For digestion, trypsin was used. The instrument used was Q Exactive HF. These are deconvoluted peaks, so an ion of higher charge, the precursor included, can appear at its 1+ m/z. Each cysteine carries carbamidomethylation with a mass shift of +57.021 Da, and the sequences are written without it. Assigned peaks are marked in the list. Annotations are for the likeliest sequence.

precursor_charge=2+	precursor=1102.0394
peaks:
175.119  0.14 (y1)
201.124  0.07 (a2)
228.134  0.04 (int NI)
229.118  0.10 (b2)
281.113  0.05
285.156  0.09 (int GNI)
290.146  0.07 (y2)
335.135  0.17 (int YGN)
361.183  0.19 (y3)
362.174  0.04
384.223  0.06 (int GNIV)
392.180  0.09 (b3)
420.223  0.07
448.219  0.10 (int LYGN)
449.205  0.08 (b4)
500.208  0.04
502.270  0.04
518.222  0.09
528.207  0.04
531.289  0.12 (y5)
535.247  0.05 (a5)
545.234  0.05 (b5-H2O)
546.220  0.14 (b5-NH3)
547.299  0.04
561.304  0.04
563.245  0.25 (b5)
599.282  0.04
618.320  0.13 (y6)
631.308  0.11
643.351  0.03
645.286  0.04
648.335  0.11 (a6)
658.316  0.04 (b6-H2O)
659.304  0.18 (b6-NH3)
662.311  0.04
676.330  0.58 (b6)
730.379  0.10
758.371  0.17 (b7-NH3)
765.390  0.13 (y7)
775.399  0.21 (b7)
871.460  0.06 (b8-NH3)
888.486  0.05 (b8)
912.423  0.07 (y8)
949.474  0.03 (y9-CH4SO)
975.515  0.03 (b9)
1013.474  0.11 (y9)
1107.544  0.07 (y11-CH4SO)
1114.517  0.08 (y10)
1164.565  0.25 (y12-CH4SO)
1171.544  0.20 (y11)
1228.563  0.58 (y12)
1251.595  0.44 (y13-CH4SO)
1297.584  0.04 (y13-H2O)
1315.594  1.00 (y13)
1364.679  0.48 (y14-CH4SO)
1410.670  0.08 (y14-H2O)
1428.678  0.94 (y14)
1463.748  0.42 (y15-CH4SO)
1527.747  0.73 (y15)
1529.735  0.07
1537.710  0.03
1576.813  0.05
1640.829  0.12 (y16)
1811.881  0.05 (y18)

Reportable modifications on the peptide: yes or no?
Yes; oxidation on M14.

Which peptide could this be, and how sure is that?
DLYGNIVLSGGTTM[+15.9949]FSGIADR - 0.99

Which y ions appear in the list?
y1, y2, y3, y5, y6, y7, y8, y9, y10, y11, y12, y13, y14, y15, y16 and y18.

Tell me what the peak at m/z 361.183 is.
The signal at m/z 361.183 is annotated y3: the last 3 residues (ADR), charge 1+.